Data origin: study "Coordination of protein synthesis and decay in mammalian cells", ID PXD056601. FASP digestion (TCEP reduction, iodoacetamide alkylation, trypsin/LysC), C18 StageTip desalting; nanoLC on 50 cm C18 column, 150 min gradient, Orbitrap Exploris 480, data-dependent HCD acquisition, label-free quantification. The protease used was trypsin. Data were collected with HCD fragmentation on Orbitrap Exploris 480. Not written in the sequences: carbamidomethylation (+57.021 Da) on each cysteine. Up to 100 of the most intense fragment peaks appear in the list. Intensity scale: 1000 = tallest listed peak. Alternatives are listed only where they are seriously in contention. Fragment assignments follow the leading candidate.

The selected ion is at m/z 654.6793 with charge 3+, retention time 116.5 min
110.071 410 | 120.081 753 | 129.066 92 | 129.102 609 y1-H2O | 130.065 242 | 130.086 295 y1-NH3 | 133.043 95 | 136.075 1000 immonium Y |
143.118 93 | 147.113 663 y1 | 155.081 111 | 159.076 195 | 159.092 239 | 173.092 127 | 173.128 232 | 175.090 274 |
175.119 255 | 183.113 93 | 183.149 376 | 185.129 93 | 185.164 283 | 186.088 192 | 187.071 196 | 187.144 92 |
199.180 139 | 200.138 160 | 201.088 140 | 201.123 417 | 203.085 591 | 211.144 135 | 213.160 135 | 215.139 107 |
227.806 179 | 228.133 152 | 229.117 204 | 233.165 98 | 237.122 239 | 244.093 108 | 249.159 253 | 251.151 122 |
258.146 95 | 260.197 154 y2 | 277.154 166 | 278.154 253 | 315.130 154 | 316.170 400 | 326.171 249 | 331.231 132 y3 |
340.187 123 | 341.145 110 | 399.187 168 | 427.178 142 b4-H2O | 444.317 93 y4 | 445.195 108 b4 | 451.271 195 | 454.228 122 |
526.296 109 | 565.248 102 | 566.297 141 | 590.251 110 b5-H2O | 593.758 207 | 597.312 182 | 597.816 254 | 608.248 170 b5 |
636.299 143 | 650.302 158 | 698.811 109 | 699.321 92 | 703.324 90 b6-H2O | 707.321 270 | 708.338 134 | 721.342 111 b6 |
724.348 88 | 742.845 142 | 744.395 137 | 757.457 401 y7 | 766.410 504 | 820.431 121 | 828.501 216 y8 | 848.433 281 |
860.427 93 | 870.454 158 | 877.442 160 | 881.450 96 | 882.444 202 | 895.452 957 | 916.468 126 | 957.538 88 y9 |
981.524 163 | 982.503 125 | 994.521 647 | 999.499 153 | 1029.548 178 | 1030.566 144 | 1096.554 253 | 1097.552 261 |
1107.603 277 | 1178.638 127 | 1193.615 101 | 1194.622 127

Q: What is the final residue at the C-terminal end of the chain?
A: Lysine (K)

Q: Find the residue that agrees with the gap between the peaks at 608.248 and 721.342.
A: The difference is 113.094, which corresponds to leucine or isoleucine (L/I), residue mass 113.084.

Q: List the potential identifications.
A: ESDIYIVANEAGQQLALK
P(correct): 0.99